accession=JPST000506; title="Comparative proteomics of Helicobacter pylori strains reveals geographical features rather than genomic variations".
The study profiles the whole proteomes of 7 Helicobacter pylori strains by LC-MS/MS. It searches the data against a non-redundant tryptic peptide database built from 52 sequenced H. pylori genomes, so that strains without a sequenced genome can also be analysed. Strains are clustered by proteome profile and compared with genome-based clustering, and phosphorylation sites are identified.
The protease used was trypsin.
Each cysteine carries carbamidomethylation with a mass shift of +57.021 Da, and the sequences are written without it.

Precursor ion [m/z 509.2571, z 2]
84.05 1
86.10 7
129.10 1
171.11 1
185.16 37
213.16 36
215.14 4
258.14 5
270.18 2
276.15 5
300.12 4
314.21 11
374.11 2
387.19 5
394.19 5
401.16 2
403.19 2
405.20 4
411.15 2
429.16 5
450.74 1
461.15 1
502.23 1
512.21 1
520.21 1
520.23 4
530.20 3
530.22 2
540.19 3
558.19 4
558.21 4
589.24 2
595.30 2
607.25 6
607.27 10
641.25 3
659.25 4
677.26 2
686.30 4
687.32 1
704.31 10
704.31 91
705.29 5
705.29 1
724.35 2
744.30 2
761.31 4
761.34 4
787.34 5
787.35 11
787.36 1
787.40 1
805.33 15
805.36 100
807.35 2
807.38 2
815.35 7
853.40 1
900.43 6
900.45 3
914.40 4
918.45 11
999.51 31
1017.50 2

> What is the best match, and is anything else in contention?
VLTPSDEEK (0.99)

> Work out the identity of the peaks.
86.10 = imm(L/I), 129.10 = y1-H2O, 185.16 = a2, 213.16 = b2, 215.14 = internal LT, 258.14 = y2-H2O, 276.15 = y2, 314.21 = b3, 387.19 = y3-H2O, 401.16 = internal TPSD, 405.20 = y3, 429.16 = internal PSDE, 461.15 = internal SDEE, 520.23 = y4, 558.21 = internal PSDEE, 589.24 = y5-H2O, 595.30 = b6-H2O, 607.27 = y5, 686.30 = y6-H2O, 704.31 = y6, 724.35 = b7-H2O, 787.35 = y7-H2O, 805.36 = y7, 853.40 = b8-H2O, 900.43 = y8-H2O, 918.45 = y8

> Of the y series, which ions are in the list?
y2, y3, y4, y5, y6, y7 and y8.

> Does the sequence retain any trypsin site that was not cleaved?
None present.

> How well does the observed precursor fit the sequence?
The expected m/z is 509.2586, making the error -2.9 ppm.

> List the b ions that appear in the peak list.
b2 and b3.